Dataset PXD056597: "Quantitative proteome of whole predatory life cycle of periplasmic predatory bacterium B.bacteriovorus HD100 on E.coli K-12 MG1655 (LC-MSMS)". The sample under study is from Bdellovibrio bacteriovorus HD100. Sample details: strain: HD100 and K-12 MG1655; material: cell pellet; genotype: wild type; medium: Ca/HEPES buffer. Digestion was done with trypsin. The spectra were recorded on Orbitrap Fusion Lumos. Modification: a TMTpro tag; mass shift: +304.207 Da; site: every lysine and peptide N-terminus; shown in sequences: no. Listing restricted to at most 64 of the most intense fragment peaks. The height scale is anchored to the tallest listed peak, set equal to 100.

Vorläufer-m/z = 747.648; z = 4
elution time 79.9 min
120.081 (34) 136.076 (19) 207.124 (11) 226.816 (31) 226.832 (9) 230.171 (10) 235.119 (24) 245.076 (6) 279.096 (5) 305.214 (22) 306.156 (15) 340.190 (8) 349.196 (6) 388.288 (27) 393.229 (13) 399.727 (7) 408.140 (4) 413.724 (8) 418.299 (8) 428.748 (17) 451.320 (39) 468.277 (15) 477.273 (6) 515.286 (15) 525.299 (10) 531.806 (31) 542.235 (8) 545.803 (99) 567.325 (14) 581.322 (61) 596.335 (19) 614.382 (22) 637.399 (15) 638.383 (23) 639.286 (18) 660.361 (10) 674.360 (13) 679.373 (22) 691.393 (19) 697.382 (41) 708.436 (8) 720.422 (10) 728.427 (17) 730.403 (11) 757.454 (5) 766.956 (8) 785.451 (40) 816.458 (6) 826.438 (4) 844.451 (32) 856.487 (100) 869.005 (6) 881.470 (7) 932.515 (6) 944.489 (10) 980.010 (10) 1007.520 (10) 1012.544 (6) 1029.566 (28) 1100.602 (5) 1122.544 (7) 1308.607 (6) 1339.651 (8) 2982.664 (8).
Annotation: 451.320 is y1; 614.382 is y2; 728.427 is y3; 932.515 is y5; 1029.566 is y6; 515.286 is y6^2; 1100.602 is y7; 766.956 is y8^2; 869.005 is y10^2; 468.277 is b1; 596.335 is b2; 697.382 is b3; 844.451 is b4; 1007.520 is b5; 1122.544 is b6; 1308.607 is b8; 944.489 is b10^2; 980.010 is b11^2; 1012.544 is y6-NH3; 679.373 is b3-H2O; 826.438 is b4-H2O; 816.458 is a4; 408.140 is internal YDE; 637.399 is internal GFK; 708.436 is internal GFKA; 120.081 is imm F; 136.076 is imm Y; 305.214 is intact tag
Match: YQTFYDEGFKAPGFNYK [confident, 98%]
Theoretical neutral mass: 2986.5687 Da
Explained intensity: 38%
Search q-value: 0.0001
Measured neutral mass: 2986.563 Da
Order not fixed by the main ion series: G13-F14